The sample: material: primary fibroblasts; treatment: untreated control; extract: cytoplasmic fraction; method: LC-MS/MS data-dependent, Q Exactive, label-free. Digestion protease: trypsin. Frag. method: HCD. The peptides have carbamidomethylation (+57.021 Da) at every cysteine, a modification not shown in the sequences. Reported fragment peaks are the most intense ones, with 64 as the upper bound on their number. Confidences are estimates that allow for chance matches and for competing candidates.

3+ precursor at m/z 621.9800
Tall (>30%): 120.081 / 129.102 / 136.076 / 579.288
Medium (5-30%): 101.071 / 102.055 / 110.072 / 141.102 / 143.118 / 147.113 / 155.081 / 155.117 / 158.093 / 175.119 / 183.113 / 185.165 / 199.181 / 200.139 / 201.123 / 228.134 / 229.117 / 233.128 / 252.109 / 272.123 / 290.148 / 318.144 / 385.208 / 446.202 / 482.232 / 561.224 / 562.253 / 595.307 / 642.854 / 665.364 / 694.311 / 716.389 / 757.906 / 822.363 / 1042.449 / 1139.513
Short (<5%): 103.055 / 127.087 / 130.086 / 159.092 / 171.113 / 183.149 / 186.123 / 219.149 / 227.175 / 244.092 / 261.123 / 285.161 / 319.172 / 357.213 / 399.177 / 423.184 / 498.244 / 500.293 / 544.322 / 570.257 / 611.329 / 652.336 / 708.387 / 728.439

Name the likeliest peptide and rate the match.
1. NLGVDLLPGYQDPYSGR (99%)

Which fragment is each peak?
101.07	imm(Q)
127.09	internal-PG-28
136.08	imm(Y)
143.12	internal-LG-28
155.08	internal-PG
158.09	y1-17
171.11	internal-LG
175.12	y1
199.18	internal-LL-28
200.14	a2
201.12	internal-DL-28
227.18	internal-LL
228.13	b2
229.12	internal-DL
233.13	internal-PY-28
244.09	internal-QD
261.12	internal-PY
272.12	internal-GVD
285.16	b3
290.15	y5^2
318.14	internal-PGY
319.17	y3
385.21	internal-LGVD
446.20	internal-PGYQ
482.23	y4
562.25	y5-17
570.26	y10^2
579.29	y5
595.31	b6-17
694.31	y6
708.39	b7-17
822.36	y7
1042.45	y9
1139.51	y10

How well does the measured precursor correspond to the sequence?
m/z calculated: 621.9794. Resulting error: +1.0 ppm.

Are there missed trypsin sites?
Missed sites: 0.